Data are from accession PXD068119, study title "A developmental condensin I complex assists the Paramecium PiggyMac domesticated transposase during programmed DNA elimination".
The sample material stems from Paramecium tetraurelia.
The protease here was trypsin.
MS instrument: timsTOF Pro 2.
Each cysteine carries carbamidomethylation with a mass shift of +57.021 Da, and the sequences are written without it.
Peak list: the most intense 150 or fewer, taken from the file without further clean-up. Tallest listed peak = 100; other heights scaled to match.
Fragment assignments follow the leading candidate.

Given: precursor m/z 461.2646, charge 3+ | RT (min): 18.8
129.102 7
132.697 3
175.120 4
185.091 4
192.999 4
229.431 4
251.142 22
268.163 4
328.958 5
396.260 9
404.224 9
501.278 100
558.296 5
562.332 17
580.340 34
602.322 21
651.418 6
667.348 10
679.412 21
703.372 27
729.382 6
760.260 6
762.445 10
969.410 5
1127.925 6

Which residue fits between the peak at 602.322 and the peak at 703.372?
Delta = 101.050; match: threonine (T) (residue mass 101.048).

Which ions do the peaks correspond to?
  175.120 y1 +R
  404.224 y3 +TQ
  501.278 y4 +P
  251.142 y4^2+
  602.322 y5 +T
  703.372 y6 +T
  396.260 b4
  580.340 b6 +PS
  679.412 b7 +V
  562.332 b6-H2O
  762.445 b8-H2O
  651.418 a7
  185.091 int. PS
  268.163 int. PVA

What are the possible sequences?
KPVAPSVTTPTQR, high, 99%

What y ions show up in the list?
y1, y3, y4, y5 and y6.

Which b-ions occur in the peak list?
b4, b6 and b7.

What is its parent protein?
dihydrolipoyllysine-residue succinyltransferase (GSPATT00019551001, A0DS30), residues 154 to 166 (not unique: other genes encoding it, 1).